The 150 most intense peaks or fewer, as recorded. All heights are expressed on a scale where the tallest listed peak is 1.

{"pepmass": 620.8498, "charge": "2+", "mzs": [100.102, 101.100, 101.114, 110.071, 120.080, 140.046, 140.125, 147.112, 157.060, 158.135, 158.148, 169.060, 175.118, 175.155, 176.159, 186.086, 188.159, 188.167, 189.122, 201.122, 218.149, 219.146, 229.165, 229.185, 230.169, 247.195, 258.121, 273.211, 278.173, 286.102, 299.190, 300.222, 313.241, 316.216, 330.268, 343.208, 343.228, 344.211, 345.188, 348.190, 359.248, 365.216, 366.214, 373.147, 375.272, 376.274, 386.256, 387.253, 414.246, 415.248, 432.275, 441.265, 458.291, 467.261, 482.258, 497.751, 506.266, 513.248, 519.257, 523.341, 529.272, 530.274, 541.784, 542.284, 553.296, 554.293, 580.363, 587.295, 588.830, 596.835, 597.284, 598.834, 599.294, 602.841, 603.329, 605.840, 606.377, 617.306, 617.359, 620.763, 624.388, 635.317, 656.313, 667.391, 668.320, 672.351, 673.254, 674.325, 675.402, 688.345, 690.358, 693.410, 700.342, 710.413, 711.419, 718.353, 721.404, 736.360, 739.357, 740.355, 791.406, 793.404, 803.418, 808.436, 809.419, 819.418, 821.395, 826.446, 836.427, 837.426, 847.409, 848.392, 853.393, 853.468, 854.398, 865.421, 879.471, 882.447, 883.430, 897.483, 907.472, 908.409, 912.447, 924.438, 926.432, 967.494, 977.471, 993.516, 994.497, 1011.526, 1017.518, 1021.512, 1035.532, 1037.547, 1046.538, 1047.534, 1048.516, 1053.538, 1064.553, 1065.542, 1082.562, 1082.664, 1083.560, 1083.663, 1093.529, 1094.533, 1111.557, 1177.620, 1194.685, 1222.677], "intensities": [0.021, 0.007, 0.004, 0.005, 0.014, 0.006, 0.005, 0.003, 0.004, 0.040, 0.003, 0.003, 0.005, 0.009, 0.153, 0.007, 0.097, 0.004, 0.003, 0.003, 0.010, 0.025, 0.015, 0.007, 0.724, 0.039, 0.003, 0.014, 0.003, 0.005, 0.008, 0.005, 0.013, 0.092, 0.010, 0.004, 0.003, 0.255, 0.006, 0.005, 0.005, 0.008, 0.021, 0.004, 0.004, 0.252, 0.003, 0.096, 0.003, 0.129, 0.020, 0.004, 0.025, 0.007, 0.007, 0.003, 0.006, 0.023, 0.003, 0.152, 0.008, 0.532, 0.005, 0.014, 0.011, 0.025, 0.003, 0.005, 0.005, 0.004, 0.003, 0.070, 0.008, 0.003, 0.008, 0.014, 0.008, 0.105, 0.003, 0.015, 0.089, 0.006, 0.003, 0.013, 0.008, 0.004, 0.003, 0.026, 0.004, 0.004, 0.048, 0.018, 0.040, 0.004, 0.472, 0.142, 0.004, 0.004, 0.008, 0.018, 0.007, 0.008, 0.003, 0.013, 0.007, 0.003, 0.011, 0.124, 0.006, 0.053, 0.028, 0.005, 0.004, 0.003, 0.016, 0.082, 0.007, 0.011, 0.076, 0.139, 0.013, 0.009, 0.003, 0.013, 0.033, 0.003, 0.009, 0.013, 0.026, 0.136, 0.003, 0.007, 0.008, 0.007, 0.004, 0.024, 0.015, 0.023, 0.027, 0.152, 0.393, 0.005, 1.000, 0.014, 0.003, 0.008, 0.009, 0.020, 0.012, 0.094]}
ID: (tmt)-NADSTFK(tmt) [very strong]
Modified residues: a TMT 6/10/11-plex tag on the N-terminus and a TMT 6/10/11-plex tag on K7
Chemical formula: C49[13C]8H91N11[15N]2O17
Theoretical neutral mass: 1239.6865 Da
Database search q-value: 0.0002
Taxon: Nematostella vectensis
Measured neutral mass: 1239.685 Da
Residues whose order the peaks leave open: none
Peak annotations: {"376.274": "y1", "523.341": "y2", "624.388": "y3", "711.419": "y4", "826.446": "y5", "897.483": "y6", "344.211": "b1", "415.248": "b2", "530.274": "b3", "617.306": "b4", "718.353": "b5", "865.421": "b6", "359.248": "y1-NH3", "606.377": "y3-H2O", "693.410": "y4-H2O", "808.436": "y5-H2O", "809.419": "y5-NH3", "879.471": "y6-H2O", "513.248": "b3-NH3", "599.294": "b4-H2O", "700.342": "b5-H2O", "847.409": "b6-H2O", "848.392": "b6-NH3", "316.216": "a1", "387.253": "a2", "690.358": "a5", "837.426": "a6", "120.080": "imm F", "230.169": "tag ion"}

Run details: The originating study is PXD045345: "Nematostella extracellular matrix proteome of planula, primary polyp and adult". The sample was sourced from Nematostella vectensis. Sample details: material: decellularized mesoglea (extracellular matrix). enzyme=trypsin. Spectrometer: Q Exactive.